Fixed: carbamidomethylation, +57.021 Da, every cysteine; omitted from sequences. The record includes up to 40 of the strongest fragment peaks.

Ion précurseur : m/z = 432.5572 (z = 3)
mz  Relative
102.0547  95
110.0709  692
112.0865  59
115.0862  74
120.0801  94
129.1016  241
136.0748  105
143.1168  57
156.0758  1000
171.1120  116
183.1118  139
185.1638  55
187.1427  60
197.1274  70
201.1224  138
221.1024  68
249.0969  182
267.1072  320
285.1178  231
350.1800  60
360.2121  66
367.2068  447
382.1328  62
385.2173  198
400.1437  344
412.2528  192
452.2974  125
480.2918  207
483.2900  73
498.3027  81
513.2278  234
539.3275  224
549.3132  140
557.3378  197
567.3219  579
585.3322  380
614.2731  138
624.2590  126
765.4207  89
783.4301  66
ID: EVRLSPTIDEH, probability 0.99
PTMs: none
Formula: C55H90N16O20
Monoisotopic mass: 1294.6517 Da
Explained intensity: 71%
Bonds covered: 8 of 10
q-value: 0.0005
Source protein: Translation initiation factor IF-3 (infC, P55872)
Protein's organism: Bacillus subtilis
Observed mass: 1294.650 Da
Peptide ends: one end was not made by the enzyme
Assigned peaks:
* 156.0758 = y1
* 285.1178 = y2
* 400.1437 = y3
* 513.2278 = y4
* 614.2731 = y5
* 385.2173 = b3
* 498.3027 = b4
* 585.3322 = b5
* 783.4301 = b7
* 267.1072 = y2-H2O
* 382.1328 = y3-H2O
* 367.2068 = b3-H2O
* 480.2918 = b4-H2O
* 567.3219 = b5-H2O
* 765.4207 = b7-H2O
* 102.0547 = a1
* 201.1224 = a2
* 557.3378 = a5
* 110.0709 = Imm-H
* 112.0865 = Imm-R-NH3

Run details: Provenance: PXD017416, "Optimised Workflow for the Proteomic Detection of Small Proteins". The sample under study is from Bacillus subtilis subsp. subtilis str. 168. Conditions of this sample: strain: 168 trp+; material: cells (intracellular proteins); extract: Lys-C digest; method: Q Exactive, HCD. The technique used to fragment the peptides was HCD.